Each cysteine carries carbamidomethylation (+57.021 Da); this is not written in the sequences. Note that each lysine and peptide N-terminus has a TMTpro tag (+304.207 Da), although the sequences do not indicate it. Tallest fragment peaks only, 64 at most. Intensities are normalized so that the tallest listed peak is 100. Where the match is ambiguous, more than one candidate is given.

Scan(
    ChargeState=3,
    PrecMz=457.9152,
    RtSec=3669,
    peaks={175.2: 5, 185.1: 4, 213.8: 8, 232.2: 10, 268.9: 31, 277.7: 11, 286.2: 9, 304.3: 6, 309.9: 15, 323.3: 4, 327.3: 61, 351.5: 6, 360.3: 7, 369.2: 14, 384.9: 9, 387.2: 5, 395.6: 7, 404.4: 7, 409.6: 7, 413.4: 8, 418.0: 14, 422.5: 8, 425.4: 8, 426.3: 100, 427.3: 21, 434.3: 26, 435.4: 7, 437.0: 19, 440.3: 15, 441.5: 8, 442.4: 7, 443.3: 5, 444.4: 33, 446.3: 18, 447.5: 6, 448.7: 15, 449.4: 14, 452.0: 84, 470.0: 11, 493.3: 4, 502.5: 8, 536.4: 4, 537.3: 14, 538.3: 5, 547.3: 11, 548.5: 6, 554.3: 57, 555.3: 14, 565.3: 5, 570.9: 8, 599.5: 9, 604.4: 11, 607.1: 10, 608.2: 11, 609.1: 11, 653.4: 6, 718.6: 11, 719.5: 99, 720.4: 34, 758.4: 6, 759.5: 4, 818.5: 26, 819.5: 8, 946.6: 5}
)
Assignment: ELGDVQGHGR
P(correct): 99%
Also possible: -
Formula: C51[13C]7H95N17[15N]2O19; Monoisotopic mass: 1370.7227 Da; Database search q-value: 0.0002; Protein: Cytospin-B (SPECC1, Q5M775); Position in protein: 766-775; Protein's organism: Homo sapiens; Measured neutral mass: 1370.724 Da
Peak identities:
175.2,y1
232.2,y2
369.2,y3
185.1,y3²⁺
426.3,y4
213.8,y4²⁺
554.3,y5
277.7,y5²⁺
653.4,y6
327.3,y6²⁺
384.9,y7²⁺
413.4,y8²⁺
470.0,y9²⁺
434.3,b1
547.3,b2
604.4,b3
719.5,b4
818.5,b5
946.6,b6
502.5,b7²⁺
570.9,b8²⁺
599.5,b9²⁺
537.3,y5-NH3
493.3,b7-H2O²⁺
452.0,parent-H2O³⁺
427.3,y4 M+1
435.4,b1 M+1
538.3,y5-NH3 M+1
555.3,y5 M+1
720.4,b4 M+1
819.5,b5 M+1

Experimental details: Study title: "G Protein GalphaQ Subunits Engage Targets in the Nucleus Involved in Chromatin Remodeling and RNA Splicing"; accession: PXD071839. The sample analysed here came from Homo sapiens. The sample: strain: HEK293A; material: cells; extract: streptavidin pulldown of biotinylated proteins; multiplexed conditions: Galphaq(Q209L)-TurboID, Galphaq(wild type)-TurboID, TurboID-CaaX control. The proteins were cleaved with trypsin. Fragment spectra were generated by CID and measured on Orbitrap Fusion. Fragment tolerance: 0.5 m/z.